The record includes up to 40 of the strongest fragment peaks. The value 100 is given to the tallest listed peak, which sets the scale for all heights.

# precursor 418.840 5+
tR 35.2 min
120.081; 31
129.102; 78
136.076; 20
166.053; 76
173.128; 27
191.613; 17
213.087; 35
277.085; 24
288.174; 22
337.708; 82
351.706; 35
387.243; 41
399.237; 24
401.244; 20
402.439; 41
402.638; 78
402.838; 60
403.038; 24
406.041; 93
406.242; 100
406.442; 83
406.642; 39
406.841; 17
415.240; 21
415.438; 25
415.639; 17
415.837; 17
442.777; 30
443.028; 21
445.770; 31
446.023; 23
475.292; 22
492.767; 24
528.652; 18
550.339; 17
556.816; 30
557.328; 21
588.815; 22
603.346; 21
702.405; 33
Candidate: RKNGFVVLKGRPCKIVEM[+15.9949], 90%
Modified residues: oxidation on M18
Formula: C92H160N28O23S2
Calculated mass: 2089.1653 Da
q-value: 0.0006
Neutral mass: 2089.164 Da
Residues whose order the peaks leave open: R1-F5, K9-G10, R11-K14, I15-E17
Ions assigned:
- imm(F), 120.081
- y1, 166.053
- b3-NH3²⁺, 191.613
- y2-H2O, 277.085
- b6²⁺, 351.706
- b7²⁺, 401.244
- parent-CH4SO⁵⁺, 406.041
- parent-CH4SO⁵⁺ iso1, 406.242
- parent-CH4SO⁵⁺ iso2, 406.442
- parent-CH4SO⁵⁺ iso3, 406.642
- parent-H2O⁵⁺, 415.240
- parent-NH3⁵⁺, 415.438
- parent-NH3⁵⁺ iso1, 415.639
- parent-NH3⁵⁺ iso2, 415.837
- b14³⁺, 528.652
- b10²⁺, 550.339
- y10-CH4SO²⁺, 556.816
- y10²⁺, 588.815
- b5, 603.346
- b6, 702.405

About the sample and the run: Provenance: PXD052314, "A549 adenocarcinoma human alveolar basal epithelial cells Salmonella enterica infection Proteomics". The study's record names Escherichia coli and Homo sapiens. The peptides under study were measured in the absence of a protease digestion step. The mass spectrometer used was Orbitrap Exploris 480, with HCD as the fragmentation method.